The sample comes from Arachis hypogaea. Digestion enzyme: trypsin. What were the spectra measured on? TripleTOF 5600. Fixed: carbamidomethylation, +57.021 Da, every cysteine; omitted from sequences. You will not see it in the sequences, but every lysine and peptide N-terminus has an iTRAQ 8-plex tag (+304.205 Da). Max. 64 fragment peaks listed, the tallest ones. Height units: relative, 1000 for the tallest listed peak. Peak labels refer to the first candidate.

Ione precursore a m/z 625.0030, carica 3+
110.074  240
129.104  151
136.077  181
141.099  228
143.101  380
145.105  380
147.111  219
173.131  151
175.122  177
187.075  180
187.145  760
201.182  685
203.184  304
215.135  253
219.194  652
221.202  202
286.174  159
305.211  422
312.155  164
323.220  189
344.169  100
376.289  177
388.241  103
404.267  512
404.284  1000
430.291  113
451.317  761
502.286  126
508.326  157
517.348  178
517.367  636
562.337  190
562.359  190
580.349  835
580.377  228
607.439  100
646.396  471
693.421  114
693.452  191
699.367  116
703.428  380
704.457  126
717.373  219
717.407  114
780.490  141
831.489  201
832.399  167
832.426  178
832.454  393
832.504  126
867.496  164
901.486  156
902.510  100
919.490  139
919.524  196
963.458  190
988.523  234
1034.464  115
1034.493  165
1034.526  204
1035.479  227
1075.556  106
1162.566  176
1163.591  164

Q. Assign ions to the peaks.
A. 451.317 -> y1+; 580.349 -> y2+; 693.452 -> y3+; 780.490 -> y4+; 867.496 -> y5+; 404.284 -> b1+; 517.367 -> b2+; 646.396 -> b3+; 703.428 -> b4+; 919.490 -> b6+; 562.359 -> y2-H2O+; 901.486 -> b6-H2O+; 988.523 -> b7-H2O+; 1075.556 -> b8-H2O+; 376.289 -> a1+; 305.211 -> intact tag

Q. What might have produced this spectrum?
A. VIEGESSSSIEK
Certainty: 0.99

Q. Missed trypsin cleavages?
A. Count: 0.